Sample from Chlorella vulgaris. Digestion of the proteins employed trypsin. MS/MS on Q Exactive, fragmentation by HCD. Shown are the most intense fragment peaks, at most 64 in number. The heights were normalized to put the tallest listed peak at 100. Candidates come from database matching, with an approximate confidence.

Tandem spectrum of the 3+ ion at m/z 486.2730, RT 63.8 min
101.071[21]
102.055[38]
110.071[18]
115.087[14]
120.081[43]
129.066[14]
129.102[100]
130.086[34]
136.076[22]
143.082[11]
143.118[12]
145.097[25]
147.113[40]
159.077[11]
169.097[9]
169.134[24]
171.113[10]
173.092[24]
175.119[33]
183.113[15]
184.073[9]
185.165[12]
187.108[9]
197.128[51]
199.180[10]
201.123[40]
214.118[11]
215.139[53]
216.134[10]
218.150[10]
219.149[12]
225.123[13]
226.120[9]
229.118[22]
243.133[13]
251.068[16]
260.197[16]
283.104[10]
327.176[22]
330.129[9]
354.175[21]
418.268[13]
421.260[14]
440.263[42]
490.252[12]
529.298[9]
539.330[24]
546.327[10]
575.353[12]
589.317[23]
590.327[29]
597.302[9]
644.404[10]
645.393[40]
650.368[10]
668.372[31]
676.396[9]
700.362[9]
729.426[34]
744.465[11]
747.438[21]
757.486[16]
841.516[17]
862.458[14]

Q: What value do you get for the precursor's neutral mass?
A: It comes to 1455.797 Da, via (m/z − 1.00728) × 3.

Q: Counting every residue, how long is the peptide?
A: It contains 15 residues.

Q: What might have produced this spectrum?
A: TAVDAASPVVQTGLK, probability 0.99

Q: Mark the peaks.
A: y1-H2O at 129.102 | y1 at 147.113 | y6 at 645.393 | y4-NH3++ at 201.123 | y1-NH3 at 130.086 | a2 at 145.097 | b2 at 173.092 | imm(Q) at 101.071 | y8 at 841.516 | y2 at 260.197 | y8++ at 421.260 | y4 at 418.268 | y7 at 744.465 | y5 at 546.327 | y5-NH3 at 529.298

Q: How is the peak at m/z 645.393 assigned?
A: m/z 645.393 corresponds to y6, i.e. the last 6 residues (VQTGLK), charge 1+.

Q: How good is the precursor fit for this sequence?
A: The theoretical m/z is 486.2717, which gives an error of +2.6 ppm.

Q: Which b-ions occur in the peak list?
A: b2.

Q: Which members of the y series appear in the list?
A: y1, y2, y4, y5, y6, y7 and y8.